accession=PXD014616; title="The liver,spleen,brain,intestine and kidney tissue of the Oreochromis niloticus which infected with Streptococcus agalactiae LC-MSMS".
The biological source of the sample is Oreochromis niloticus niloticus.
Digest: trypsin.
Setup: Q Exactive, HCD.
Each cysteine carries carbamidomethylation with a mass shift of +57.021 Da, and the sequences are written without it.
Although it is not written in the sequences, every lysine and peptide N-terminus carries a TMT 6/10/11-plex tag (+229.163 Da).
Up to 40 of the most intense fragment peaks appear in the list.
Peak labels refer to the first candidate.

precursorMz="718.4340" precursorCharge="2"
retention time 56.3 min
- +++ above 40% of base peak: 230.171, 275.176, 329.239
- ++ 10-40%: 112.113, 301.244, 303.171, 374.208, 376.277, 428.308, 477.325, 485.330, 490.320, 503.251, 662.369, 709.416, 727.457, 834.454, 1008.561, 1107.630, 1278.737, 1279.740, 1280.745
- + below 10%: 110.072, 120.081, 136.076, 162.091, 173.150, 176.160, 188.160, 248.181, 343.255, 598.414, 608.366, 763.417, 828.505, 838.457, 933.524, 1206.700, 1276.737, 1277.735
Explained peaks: y1 +K 376.277; y2 +T 477.325; y3 +M 608.366; y4 +T 709.416; y5 +E 838.457; y7 +GL 1008.561; y8 +V 1107.630; b1 +V 329.239; b2 +V 428.308; b3 +G 485.330; b4 +L 598.414; b5 +E 727.457; b6 +T 828.505; y6-H2O 933.524; a1 301.244; intact tag 230.171
Hits:
1. VVGLETMTK (confidence 0.99)
Mods: only the fixed ones | Calculated monoisotopic mass: 1434.8522 Da | Precursor error: +0.9 ppm | Backbone bonds with an ion: 8 of 8 | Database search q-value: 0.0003 | Source protein: Myosin, heavy chain 11b, smooth muscle (LOC100701079, A0A669F0J3) | Organism: Oreochromis niloticus | Neutral mass: 1434.853 Da